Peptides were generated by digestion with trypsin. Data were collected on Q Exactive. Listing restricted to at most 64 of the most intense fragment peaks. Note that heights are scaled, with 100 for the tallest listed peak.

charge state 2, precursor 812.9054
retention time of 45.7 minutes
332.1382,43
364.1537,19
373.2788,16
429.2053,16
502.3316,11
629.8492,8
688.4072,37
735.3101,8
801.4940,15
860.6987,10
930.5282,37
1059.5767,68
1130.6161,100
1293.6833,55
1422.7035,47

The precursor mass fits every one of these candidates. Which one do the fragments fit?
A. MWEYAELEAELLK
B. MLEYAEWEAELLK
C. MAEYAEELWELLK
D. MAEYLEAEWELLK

The answer is MAEYAEELWELLK, option C. Looking at matched b and y ions, we get 2 for A, 2 for B, 9 for C and 6 for D.

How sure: 99%
Assignments:
364.1537: internal-AEY
373.2788: y3
502.3316: y4
688.4072: y5
801.4940: y6
930.5282: y7
1059.5767: y8
1130.6161: y9
1293.6833: y10
1422.7035: y11